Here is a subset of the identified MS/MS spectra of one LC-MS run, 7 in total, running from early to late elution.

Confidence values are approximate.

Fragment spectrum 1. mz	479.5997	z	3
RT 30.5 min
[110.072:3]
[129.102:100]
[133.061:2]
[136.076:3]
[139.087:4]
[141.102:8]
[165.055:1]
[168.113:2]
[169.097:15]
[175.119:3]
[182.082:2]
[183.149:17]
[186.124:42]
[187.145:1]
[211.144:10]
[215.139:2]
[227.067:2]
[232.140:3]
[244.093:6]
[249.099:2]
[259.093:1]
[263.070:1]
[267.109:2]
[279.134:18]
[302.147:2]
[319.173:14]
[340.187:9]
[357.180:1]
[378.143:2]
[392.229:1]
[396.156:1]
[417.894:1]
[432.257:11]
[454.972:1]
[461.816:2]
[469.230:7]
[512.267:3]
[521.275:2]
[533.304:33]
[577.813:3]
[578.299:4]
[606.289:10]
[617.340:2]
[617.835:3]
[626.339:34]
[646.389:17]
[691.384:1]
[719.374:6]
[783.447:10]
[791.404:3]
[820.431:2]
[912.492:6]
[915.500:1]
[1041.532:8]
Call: GKPLEEHLTISGR
ID confidence: confident, 99%
Other contenders: nothing close
Monoisotopic mass: 1435.7783 Da
Labelled peaks:
[110.072:3] [immonium H]
[129.102:100] [unassigned]
[133.061:2] [unassigned]
[136.076:3] [unassigned]
[139.087:4] [unassigned]
[141.102:8] [unassigned]
[165.055:1] [unassigned]
[168.113:2] [b2-H2O]
[169.097:15] [b2-NH3]
[175.119:3] [y1]
[182.082:2] [unassigned]
[183.149:17] [int. PL-CO]
[186.124:42] [b2]
[187.145:1] [int. LT-CO]
[211.144:10] [int. PL]
[215.139:2] [int. LT]
[227.067:2] [unassigned]
[232.140:3] [y2]
[244.093:6] [unassigned]
[249.099:2] [int. EH-H2O]
[259.093:1] [int. EE]
[263.070:1] [unassigned]
[267.109:2] [int. EH]
[279.134:18] [unassigned]
[302.147:2] [y3-NH3]
[319.173:14] [y3]
[340.187:9] [int. PLE]
[357.180:1] [unassigned]
[378.143:2] [unassigned]
[392.229:1] [y7(2+)]
[396.156:1] [unassigned]
[417.894:1] [y11(3+)]
[432.257:11] [y4]
[454.972:1] [unassigned]
[461.816:2] [unassigned]
[469.230:7] [int. PLEE]
[512.267:3] [y9-H2O(2+)]
[521.275:2] [y9(2+)]
[533.304:33] [y5]
[577.813:3] [y10(2+)]
[578.299:4] [unassigned]
[606.289:10] [int. PLEEH]
[617.340:2] [unassigned]
[617.835:3] [unassigned]
[626.339:34] [y11(2+)]
[646.389:17] [y6]
[691.384:1] [unassigned]
[719.374:6] [int. PLEEHL]
[783.447:10] [y7]
[791.404:3] [b7]
[820.431:2] [unassigned]
[912.492:6] [y8]
[915.500:1] [unassigned]
[1041.532:8] [y9]

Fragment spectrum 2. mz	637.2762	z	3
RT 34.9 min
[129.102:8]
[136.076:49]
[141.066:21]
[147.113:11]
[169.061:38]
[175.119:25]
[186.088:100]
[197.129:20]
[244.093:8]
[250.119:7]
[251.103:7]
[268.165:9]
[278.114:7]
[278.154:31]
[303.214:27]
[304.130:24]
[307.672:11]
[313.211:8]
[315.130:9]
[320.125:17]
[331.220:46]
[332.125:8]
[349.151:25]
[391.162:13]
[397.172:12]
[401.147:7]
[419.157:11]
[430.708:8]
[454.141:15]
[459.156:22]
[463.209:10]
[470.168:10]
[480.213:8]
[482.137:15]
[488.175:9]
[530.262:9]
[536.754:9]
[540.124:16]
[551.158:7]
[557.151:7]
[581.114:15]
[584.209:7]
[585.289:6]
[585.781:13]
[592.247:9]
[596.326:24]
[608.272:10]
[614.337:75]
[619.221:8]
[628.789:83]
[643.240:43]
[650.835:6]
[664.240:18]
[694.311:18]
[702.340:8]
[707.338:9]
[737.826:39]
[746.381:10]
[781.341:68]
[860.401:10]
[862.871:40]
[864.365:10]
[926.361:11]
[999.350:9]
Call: ANYSSMPSPDMDPADRR
ID confidence: confident, 99%
Other contenders: nothing close
Monoisotopic mass: 1908.8094 Da
Labelled peaks:
[129.102:8] [unassigned]
[136.076:49] [immonium Y]
[141.066:21] [unassigned]
[147.113:11] [unassigned]
[169.061:38] [b2-NH3]
[175.119:25] [y1]
[186.088:100] [b2]
[197.129:20] [unassigned]
[244.093:8] [unassigned]
[250.119:7] [int. NY-CO]
[251.103:7] [int. YS]
[268.165:9] [unassigned]
[278.114:7] [int. NY]
[278.154:31] [unassigned]
[303.214:27] [unassigned]
[304.130:24] [unassigned]
[307.672:11] [y5(2+)]
[313.211:8] [y2-H2O]
[315.130:9] [unassigned]
[320.125:17] [unassigned]
[331.220:46] [y2]
[332.125:8] [b3-NH3]
[349.151:25] [b3]
[391.162:13] [unassigned]
[397.172:12] [int. PSPD]
[401.147:7] [unassigned]
[419.157:11] [b4-NH3]
[430.708:8] [y7(2+)]
[454.141:15] [unassigned]
[459.156:22] [int. PDMD]
[463.209:10] [unassigned]
[470.168:10] [unassigned]
[480.213:8] [unassigned]
[482.137:15] [unassigned]
[488.175:9] [unassigned]
[530.262:9] [unassigned]
[536.754:9] [unassigned]
[540.124:16] [unassigned]
[551.158:7] [unassigned]
[557.151:7] [unassigned]
[581.114:15] [unassigned]
[584.209:7] [unassigned]
[585.289:6] [unassigned]
[585.781:13] [unassigned]
[592.247:9] [unassigned]
[596.326:24] [y5-H2O]
[608.272:10] [unassigned]
[614.337:75] [y5]
[619.221:8] [unassigned]
[628.789:83] [y11(2+)]
[643.240:43] [int. PSPDMD]
[650.835:6] [unassigned]
[664.240:18] [unassigned]
[694.311:18] [y12(2+)]
[702.340:8] [unassigned]
[707.338:9] [unassigned]
[737.826:39] [y13(2+)]
[746.381:10] [unassigned]
[781.341:68] [y14(2+)]
[860.401:10] [y7]
[862.871:40] [y15(2+)]
[864.365:10] [unassigned]
[926.361:11] [unassigned]
[999.350:9] [unassigned]

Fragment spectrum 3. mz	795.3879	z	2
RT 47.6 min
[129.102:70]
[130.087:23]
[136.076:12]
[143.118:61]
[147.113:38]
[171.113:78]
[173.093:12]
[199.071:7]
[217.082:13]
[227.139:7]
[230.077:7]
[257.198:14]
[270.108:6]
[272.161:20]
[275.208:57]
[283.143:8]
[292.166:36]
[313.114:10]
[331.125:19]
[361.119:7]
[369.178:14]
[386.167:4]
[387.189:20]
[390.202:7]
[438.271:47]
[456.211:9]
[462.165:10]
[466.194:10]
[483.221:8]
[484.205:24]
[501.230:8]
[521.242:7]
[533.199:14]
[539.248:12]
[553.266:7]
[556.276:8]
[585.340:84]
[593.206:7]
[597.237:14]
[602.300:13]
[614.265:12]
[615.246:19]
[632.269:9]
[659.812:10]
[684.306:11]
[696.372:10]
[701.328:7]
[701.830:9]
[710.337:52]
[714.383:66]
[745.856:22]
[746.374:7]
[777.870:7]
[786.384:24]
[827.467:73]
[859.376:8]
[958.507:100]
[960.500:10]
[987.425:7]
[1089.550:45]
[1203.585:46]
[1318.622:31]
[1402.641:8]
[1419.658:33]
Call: VATDNMMLEFYKK
ID confidence: confident, 99%
Other contenders: nothing close
Monoisotopic mass: 1588.7629 Da
Labelled peaks:
[129.102:70] [y1-H2O]
[130.087:23] [y1-NH3]
[136.076:12] [immonium Y]
[143.118:61] [a2]
[147.113:38] [y1]
[171.113:78] [b2]
[173.093:12] [int. AT]
[199.071:7] [int. TD-H2O]
[217.082:13] [int. TD]
[227.139:7] [unassigned]
[230.077:7] [int. DN]
[257.198:14] [y2-H2O]
[270.108:6] [unassigned]
[272.161:20] [b3]
[275.208:57] [y2]
[283.143:8] [unassigned]
[292.166:36] [int. YK]
[313.114:10] [int. TDN-H2O]
[331.125:19] [int. TDN]
[361.119:7] [int. DNM]
[369.178:14] [b4-H2O]
[386.167:4] [unassigned]
[387.189:20] [b4]
[390.202:7] [int. LEF]
[438.271:47] [y3]
[456.211:9] [unassigned]
[462.165:10] [int. TDNM]
[466.194:10] [unassigned]
[483.221:8] [b5-H2O]
[484.205:24] [b5-NH3]
[501.230:8] [b5]
[521.242:7] [int. MLEF]
[533.199:14] [unassigned]
[539.248:12] [unassigned]
[553.266:7] [int. LEFY]
[556.276:8] [unassigned]
[585.340:84] [y4]
[593.206:7] [unassigned]
[597.237:14] [unassigned]
[602.300:13] [y9(2+)]
[614.265:12] [b6-H2O]
[615.246:19] [b6-NH3]
[632.269:9] [b6]
[659.812:10] [y10(2+)]
[684.306:11] [unassigned]
[696.372:10] [y5-H2O]
[701.328:7] [y11-H2O(2+)]
[701.830:9] [y11-H2O(2+) 13C]
[710.337:52] [y11(2+)]
[714.383:66] [y5]
[745.856:22] [y12(2+)]
[746.374:7] [unassigned]
[777.870:7] [unassigned]
[786.384:24] [p-H2O(2+)]
[827.467:73] [y6]
[859.376:8] [b8-NH3]
[958.507:100] [y7]
[960.500:10] [unassigned]
[987.425:7] [b9-H2O]
[1089.550:45] [y8]
[1203.585:46] [y9]
[1318.622:31] [y10]
[1402.641:8] [y11-NH3]
[1419.658:33] [y11]

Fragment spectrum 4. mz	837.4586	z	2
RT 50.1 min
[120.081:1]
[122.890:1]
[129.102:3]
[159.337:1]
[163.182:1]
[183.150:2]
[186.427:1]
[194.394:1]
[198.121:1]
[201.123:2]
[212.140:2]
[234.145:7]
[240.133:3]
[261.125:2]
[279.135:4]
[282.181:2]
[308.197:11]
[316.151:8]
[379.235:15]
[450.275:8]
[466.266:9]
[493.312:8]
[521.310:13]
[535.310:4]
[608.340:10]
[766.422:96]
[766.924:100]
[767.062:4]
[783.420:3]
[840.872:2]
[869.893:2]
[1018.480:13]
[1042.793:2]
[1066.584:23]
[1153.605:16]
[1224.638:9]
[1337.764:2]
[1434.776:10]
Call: AAPPLASPSVFTSTLSK
ID confidence: confident, 99%
Other contenders: nothing close
Monoisotopic mass: 1672.9036 Da
Labelled peaks:
[120.081:1] [immonium F]
[122.890:1] [unassigned]
[129.102:3] [y1-H2O]
[159.337:1] [unassigned]
[163.182:1] [unassigned]
[183.150:2] [unassigned]
[186.427:1] [unassigned]
[194.394:1] [unassigned]
[198.121:1] [unassigned]
[201.123:2] [int. LS]
[212.140:2] [a3]
[234.145:7] [y2]
[240.133:3] [b3]
[261.125:2] [unassigned]
[279.135:4] [unassigned]
[282.181:2] [int. PLA]
[308.197:11] [int. PPL]
[316.151:8] [unassigned]
[379.235:15] [int. APPL]
[450.275:8] [b5]
[466.266:9] [int. PPLAS]
[493.312:8] [a6]
[521.310:13] [b6]
[535.310:4] [y5]
[608.340:10] [b7]
[766.422:96] [y15(2+)]
[766.924:100] [y15(2+) 13C]
[767.062:4] [unassigned]
[783.420:3] [y7]
[840.872:2] [unassigned]
[869.893:2] [unassigned]
[1018.480:13] [unassigned]
[1042.793:2] [unassigned]
[1066.584:23] [y10]
[1153.605:16] [y11]
[1224.638:9] [y12]
[1337.764:2] [unassigned]
[1434.776:10] [y14]

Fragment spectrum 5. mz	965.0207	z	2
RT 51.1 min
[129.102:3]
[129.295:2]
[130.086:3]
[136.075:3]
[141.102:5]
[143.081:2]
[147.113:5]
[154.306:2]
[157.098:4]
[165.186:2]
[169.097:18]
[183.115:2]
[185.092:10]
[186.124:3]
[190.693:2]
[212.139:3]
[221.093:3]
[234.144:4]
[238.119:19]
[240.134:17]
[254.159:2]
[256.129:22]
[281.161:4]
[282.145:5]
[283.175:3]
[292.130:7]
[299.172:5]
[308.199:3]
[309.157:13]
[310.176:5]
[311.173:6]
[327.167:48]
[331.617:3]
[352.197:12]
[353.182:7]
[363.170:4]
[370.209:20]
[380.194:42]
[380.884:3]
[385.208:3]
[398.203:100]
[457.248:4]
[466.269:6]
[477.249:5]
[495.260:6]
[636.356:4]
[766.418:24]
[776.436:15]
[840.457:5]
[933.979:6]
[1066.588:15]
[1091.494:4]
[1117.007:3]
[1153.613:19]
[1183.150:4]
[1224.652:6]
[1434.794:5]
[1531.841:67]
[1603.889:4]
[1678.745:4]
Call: SPAAAPPLASPSVFTSTLSK
ID confidence: confident, 99%
Other contenders: nothing close
Monoisotopic mass: 1928.0255 Da
Labelled peaks:
[129.102:3] [y1-H2O]
[129.295:2] [unassigned]
[130.086:3] [y1-NH3]
[136.075:3] [unassigned]
[141.102:5] [int. PA-CO]
[143.081:2] [int. AA]
[147.113:5] [y1]
[154.306:2] [unassigned]
[157.098:4] [a2]
[165.186:2] [unassigned]
[169.097:18] [int. PA]
[183.115:2] [unassigned]
[185.092:10] [b2]
[186.124:3] [unassigned]
[190.693:2] [unassigned]
[212.139:3] [unassigned]
[221.093:3] [unassigned]
[234.144:4] [y2]
[238.119:19] [b3-H2O]
[240.134:17] [int. PAA]
[254.159:2] [unassigned]
[256.129:22] [b3]
[281.161:4] [unassigned]
[282.145:5] [unassigned]
[283.175:3] [unassigned]
[292.130:7] [unassigned]
[299.172:5] [a4]
[308.199:3] [int. PPL]
[309.157:13] [b4-H2O]
[310.176:5] [unassigned]
[311.173:6] [int. PAAA]
[327.167:48] [b4]
[331.617:3] [unassigned]
[352.197:12] [unassigned]
[353.182:7] [unassigned]
[363.170:4] [unassigned]
[370.209:20] [a5]
[380.194:42] [b5-H2O]
[380.884:3] [unassigned]
[385.208:3] [unassigned]
[398.203:100] [b5]
[457.248:4] [unassigned]
[466.269:6] [int. PPLAS]
[477.249:5] [b6-H2O]
[495.260:6] [b6]
[636.356:4] [y6]
[766.418:24] [y15(2+)]
[776.436:15] [b9]
[840.457:5] [unassigned]
[933.979:6] [unassigned]
[1066.588:15] [y10]
[1091.494:4] [unassigned]
[1117.007:3] [unassigned]
[1153.613:19] [y11]
[1183.150:4] [unassigned]
[1224.652:6] [y12]
[1434.794:5] [y14]
[1531.841:67] [y15]
[1603.889:4] [unassigned]
[1678.745:4] [unassigned]

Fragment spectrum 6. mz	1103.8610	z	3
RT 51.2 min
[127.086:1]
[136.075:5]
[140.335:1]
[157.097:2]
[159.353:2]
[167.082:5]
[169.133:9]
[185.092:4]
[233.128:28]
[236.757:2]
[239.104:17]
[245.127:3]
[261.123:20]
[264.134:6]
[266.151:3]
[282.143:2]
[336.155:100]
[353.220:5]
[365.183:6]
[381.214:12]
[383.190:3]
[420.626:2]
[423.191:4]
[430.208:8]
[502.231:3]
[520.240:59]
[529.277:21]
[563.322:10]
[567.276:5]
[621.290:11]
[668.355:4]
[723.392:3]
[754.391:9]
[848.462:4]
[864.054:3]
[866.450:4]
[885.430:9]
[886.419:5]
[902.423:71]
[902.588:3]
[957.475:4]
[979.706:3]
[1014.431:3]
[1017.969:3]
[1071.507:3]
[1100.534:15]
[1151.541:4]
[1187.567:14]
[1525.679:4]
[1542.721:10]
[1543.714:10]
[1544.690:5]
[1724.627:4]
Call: VPFGQPGAMADQSAGQPSPVSLSPTPPSTPSPYG
ID confidence: fairly confident, 90%
Other contenders: nothing close
Monoisotopic mass: 3308.5660 Da
Labelled peaks:
[127.086:1] [unassigned]
[136.075:5] [immonium Y]
[140.335:1] [unassigned]
[157.097:2] [int. PS-CO]
[159.353:2] [unassigned]
[167.082:5] [int. PS-H2O]
[169.133:9] [a2]
[185.092:4] [int. PS]
[233.128:28] [int. PY-CO]
[236.757:2] [unassigned]
[239.104:17] [y2]
[245.127:3] [unassigned]
[261.123:20] [int. PY]
[264.134:6] [unassigned]
[266.151:3] [unassigned]
[282.143:2] [unassigned]
[336.155:100] [y3]
[353.220:5] [unassigned]
[365.183:6] [unassigned]
[381.214:12] [int. PSPV]
[383.190:3] [unassigned]
[420.626:2] [unassigned]
[423.191:4] [y4]
[430.208:8] [int. PFGQ]
[502.231:3] [y5-H2O]
[520.240:59] [y5]
[529.277:21] [b5]
[563.322:10] [unassigned]
[567.276:5] [int. PPSTPS]
[621.290:11] [y6]
[668.355:4] [unassigned]
[723.392:3] [unassigned]
[754.391:9] [b8]
[848.462:4] [unassigned]
[864.054:3] [unassigned]
[866.450:4] [unassigned]
[885.430:9] [b9]
[886.419:5] [unassigned]
[902.423:71] [y9]
[902.588:3] [unassigned]
[957.475:4] [unassigned]
[979.706:3] [unassigned]
[1014.431:3] [unassigned]
[1017.969:3] [unassigned]
[1071.507:3] [b11]
[1100.534:15] [y11]
[1151.541:4] [unassigned]
[1187.567:14] [y12]
[1525.679:4] [b16-NH3]
[1542.721:10] [b16]
[1543.714:10] [b16 13C]
[1544.690:5] [unassigned]
[1724.627:4] [unassigned]

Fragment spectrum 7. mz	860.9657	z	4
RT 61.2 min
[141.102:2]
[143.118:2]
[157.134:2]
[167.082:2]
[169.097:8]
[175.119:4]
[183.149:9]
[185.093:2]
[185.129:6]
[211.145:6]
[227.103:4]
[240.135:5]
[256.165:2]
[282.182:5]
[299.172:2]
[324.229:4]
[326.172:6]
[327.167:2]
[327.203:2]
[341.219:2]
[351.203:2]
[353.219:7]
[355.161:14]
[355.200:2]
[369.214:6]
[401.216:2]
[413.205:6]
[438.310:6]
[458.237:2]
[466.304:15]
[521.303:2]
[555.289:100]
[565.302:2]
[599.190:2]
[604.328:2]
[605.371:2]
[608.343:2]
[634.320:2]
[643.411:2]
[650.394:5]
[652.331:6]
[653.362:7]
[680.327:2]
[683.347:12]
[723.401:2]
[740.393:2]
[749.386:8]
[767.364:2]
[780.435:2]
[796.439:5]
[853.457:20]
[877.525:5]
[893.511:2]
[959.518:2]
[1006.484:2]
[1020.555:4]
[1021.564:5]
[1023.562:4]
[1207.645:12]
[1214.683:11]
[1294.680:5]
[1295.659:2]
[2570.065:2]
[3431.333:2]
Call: LAAPLPSPLPEQPLDSPAAPALSPSGLGLQPGPER
ID confidence: fairly confident, 90%
Other contenders: nothing close
Monoisotopic mass: 3439.8351 Da
Labelled peaks:
[141.102:2] [int. AP-CO]
[143.118:2] [unassigned]
[157.134:2] [a2]
[167.082:2] [int. PS-H2O]
[169.097:8] [int. AP]
[175.119:4] [y1]
[183.149:9] [int. PL-CO]
[185.093:2] [int. PS]
[185.129:6] [b2]
[211.145:6] [int. PL]
[227.103:4] [int. PE]
[240.135:5] [int. AAP]
[256.165:2] [b3]
[282.182:5] [int. APL]
[299.172:2] [int. GLQ]
[324.229:4] [unassigned]
[326.172:6] [int. PLD]
[327.167:2] [int. SPAA]
[327.203:2] [unassigned]
[341.219:2] [int. GLGL]
[351.203:2] [unassigned]
[353.219:7] [b4]
[355.161:14] [int. PEQ]
[355.200:2] [int. PSGL]
[369.214:6] [int. PALS]
[401.216:2] [y3]
[413.205:6] [int. PLDS]
[438.310:6] [a5]
[458.237:2] [y4]
[466.304:15] [b5]
[521.303:2] [unassigned]
[555.289:100] [y5]
[565.302:2] [int. PLPEQ]
[599.190:2] [unassigned]
[604.328:2] [y12(2+)]
[605.371:2] [int. PLPSPL]
[608.343:2] [unassigned]
[634.320:2] [unassigned]
[643.411:2] [unassigned]
[650.394:5] [b7]
[652.331:6] [unassigned]
[653.362:7] [unassigned]
[680.327:2] [int. PEQPLD]
[683.347:12] [y6]
[723.401:2] [unassigned]
[740.393:2] [unassigned]
[749.386:8] [unassigned]
[767.364:2] [unassigned]
[780.435:2] [unassigned]
[796.439:5] [y7]
[853.457:20] [y8]
[877.525:5] [unassigned]
[893.511:2] [unassigned]
[959.518:2] [unassigned]
[1006.484:2] [unassigned]
[1020.555:4] [unassigned]
[1021.564:5] [unassigned]
[1023.562:4] [y10]
[1207.645:12] [y12]
[1214.683:11] [b12]
[1294.680:5] [y13]
[1295.659:2] [unassigned]
[2570.065:2] [unassigned]
[3431.333:2] [unassigned]

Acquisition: Source species: Homo sapiens. Dissociation method: HCD.